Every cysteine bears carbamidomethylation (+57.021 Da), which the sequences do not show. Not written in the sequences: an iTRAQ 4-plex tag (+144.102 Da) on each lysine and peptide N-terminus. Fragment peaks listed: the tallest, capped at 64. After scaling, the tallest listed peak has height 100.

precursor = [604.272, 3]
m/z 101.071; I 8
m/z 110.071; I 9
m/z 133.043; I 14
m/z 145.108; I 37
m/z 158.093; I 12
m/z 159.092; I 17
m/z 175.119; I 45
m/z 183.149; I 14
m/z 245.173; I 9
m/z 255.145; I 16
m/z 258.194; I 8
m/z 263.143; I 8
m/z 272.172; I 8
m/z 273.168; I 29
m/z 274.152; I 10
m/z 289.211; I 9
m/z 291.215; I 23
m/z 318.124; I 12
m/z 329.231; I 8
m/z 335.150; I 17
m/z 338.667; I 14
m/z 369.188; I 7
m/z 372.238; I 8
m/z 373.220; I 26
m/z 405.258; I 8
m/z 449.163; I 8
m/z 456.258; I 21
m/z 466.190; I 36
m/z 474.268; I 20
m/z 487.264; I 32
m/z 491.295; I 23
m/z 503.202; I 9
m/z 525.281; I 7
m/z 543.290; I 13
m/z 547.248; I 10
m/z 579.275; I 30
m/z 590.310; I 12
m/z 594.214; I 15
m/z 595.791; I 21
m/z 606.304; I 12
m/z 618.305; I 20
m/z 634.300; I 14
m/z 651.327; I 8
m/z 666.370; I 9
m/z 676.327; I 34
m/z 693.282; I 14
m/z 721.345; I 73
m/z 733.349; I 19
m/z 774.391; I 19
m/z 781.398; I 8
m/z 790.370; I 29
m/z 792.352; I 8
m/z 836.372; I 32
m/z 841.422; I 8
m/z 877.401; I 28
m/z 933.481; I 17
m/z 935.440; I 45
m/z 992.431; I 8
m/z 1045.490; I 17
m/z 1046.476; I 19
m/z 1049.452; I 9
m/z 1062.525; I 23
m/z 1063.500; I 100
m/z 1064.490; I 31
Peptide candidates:
1. IDTCQGDSGGPLMCR: near certain
PTMs: only the fixed ones
Calculated mass: 1809.7930 Da
Cleavages seen: 14 of 14
Protein: Acrosin (Acr, P23578)
Location: 234-248
Organism: Mus musculus
Fragment ions: 101.07 [imm(Q)] | 133.04 [imm(C(cam))] | 145.11 [whole tag] | 158.09 [y1-NH3] | 175.12 [y1] | 258.19 [b1] | 318.12 [y2-NH3] | 335.15 [y2] | 338.67 [y5++] | 373.22 [b2] | 449.16 [y3-NH3] | 456.26 [b3-H2O] | 466.19 [y3] | 474.27 [b3] | 579.28 [y4] | 606.30 [a4] | 634.30 [b4] | 676.33 [y5] | 733.35 [y6] | 790.37 [y7] | 877.40 [y8] | 992.43 [y9] | 1049.45 [y10]

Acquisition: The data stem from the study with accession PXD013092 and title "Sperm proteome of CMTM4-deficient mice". The origin of the sample is Mus musculus. The sample: material: sperm; itraq mix: Cmtm4 knockout and wild type. Digestion: trypsin. Spectra from Q Exactive.